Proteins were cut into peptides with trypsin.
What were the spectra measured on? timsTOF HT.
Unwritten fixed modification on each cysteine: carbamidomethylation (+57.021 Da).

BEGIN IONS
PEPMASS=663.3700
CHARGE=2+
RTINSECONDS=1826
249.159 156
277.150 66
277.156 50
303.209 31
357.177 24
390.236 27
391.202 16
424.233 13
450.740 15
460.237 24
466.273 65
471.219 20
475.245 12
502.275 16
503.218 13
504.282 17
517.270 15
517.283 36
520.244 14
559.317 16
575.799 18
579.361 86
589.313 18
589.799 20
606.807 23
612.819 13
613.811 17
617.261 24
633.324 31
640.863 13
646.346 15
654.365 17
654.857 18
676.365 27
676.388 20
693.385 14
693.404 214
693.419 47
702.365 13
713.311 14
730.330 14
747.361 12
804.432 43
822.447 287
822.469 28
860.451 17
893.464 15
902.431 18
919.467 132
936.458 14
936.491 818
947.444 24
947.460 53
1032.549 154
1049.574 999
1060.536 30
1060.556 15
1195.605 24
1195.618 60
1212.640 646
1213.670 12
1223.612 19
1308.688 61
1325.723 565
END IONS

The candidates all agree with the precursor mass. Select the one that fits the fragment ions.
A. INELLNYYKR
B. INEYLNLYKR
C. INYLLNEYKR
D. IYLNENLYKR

Choose D, IYLNENLYKR.

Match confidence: very strong, 99%
Ion assignments: 249.159 a2, 277.156 b2, 303.209 y2, 357.177 int. LNE, 390.236 b3, 460.237 y7-NH3 2+, 466.273 y3, 471.219 int. LNEN, 504.282 b4, 579.361 y4, 633.324 b5, 654.365 p-H2O 2+, 654.857 p-NH3 2+, 693.404 y5, 747.361 b6, 804.432 y6-H2O, 822.447 y6, 860.451 b7, 919.467 y7-NH3, 936.491 y7, 1032.549 y8-NH3, 1049.574 y8, 1195.605 y9-NH3, 1212.640 y9, 1325.723 p